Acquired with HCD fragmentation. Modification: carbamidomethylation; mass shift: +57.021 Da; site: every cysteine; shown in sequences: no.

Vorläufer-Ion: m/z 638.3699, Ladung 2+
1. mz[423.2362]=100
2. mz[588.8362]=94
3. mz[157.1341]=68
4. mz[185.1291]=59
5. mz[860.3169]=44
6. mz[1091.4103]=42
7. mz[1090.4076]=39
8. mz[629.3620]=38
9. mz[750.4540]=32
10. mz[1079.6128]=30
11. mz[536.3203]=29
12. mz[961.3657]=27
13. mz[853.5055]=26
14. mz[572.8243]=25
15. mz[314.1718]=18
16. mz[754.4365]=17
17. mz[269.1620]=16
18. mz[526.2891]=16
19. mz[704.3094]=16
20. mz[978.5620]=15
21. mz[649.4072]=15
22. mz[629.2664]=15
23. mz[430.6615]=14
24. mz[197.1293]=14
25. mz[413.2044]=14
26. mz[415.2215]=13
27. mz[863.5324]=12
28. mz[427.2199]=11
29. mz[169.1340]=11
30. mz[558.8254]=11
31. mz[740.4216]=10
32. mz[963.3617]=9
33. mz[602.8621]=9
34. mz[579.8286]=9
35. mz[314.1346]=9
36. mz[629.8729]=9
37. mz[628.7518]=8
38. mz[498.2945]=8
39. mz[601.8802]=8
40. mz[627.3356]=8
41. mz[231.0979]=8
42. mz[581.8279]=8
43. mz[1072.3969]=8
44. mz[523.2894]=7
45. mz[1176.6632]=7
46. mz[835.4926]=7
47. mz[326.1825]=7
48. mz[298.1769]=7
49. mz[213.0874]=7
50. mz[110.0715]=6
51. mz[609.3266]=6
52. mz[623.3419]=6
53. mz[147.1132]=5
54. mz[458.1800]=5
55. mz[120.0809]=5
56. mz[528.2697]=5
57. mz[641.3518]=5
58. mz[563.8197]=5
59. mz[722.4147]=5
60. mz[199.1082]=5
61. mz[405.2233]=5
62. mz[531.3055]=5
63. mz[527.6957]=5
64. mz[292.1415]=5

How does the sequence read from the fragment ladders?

The precursor at m/z 638.3699 with charge 2+ has a neutral mass of 1274.725 Da.

y-ion ladder, read starting at the C-terminus, from H2O plus a proton (19.018):
y2 269.1620: +250.1442 = a gap that fits H + L/I (order open)
y3 326.1825: +57.0205 = G
y4 423.2362: +97.0537 = P
y5 536.3203: +113.0841 = L/I
y6 649.4072: +113.0869 = L/I
y7 750.4540: +101.0468 = T
y8 863.5324: +113.0784 = L/I
y9 978.5620: +115.0296 = D
y10 1079.6128: +101.0508 = T
y11 1176.6632: +97.0504 = P
The last y ion falls 99.07 short of MH+, which corresponds to V

From a start of one proton (1.007), the b ions read from the N-terminal end:
b2 197.1293: +196.1220 = a gap that fits P + V (order open)
b3 298.1769: +101.0476 = T
b4 413.2044: +115.0275 = D
b5 526.2891: +113.0847 = L/I
b6 627.3356: +101.0465 = T
b7 740.4216: +113.0860 = L/I
b8 853.5055: +113.0839 = L/I

Sequence with mass gaps: VPTDLTLLPG[250.1442]. Each L may be isoleucine.

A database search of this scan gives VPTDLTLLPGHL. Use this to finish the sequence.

HL accounts for the 250.1442 gap (calc. 250.143).
The whole peptide comes to 1274.723 Da, against 1274.725 measured.

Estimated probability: 0.99
Explained peaks:
imm H: 110.0715
a2: 169.1340
b2: 197.1293
internal PT: 199.1082
y2: 269.1620
internal PGH: 292.1415
b3: 298.1769
internal PTD: 314.1346
y3: 326.1825
y4-H2O: 405.2233
b4: 413.2044
y4: 423.2362
internal PTDL: 427.2199
a5: 498.2945
b5: 526.2891
internal PTDLT: 528.2697
y10-H2O 2+: 531.3055
y5: 536.3203
b11-H2O 2+: 563.8197
b11 2+: 572.8243
y11-H2O 2+: 579.8286
y11 2+: 588.8362
b6-H2O: 609.3266
b6: 627.3356
prec-H2O 2+: 629.3620
internal PTDLTL: 641.3518
y6: 649.4072
b7-H2O: 722.4147
b7: 740.4216
y7: 750.4540
b8-H2O: 835.4926
b8: 853.5055
y8: 863.5324
y9: 978.5620
y10: 1079.6128
y11: 1176.6632